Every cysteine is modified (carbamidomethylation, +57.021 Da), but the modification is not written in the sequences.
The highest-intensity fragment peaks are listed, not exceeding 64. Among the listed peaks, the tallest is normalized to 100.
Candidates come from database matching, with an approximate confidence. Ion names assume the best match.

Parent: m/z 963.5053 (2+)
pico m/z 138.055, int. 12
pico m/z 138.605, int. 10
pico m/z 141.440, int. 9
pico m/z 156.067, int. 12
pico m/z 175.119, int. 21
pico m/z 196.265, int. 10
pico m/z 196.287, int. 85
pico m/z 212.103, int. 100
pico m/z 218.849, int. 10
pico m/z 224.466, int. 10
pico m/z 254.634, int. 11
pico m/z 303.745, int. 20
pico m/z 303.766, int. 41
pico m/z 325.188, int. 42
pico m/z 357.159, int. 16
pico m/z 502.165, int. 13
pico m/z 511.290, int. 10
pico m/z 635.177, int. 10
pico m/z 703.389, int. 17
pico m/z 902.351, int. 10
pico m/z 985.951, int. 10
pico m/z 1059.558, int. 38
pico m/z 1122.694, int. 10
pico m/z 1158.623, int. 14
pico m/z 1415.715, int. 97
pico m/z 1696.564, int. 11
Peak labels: 175.119: y1, 325.188: int. PNL, 357.159: int. PCV, 511.290: b5, 703.389: y7, 1059.558: y10, 1158.623: y11, 1415.715: y13
Proposed sequence: VSPNLPCVVQEGAVVMAR
Reliability: 90%
Explained intensity: 39%

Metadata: Sample source (organism): Equus caballus. Conditions of this sample: material: dental pulp of cheek tooth; extract: guanidine hydrochloride extract. Digestion of the proteins employed trypsin. The instrument used was Q Exactive HF.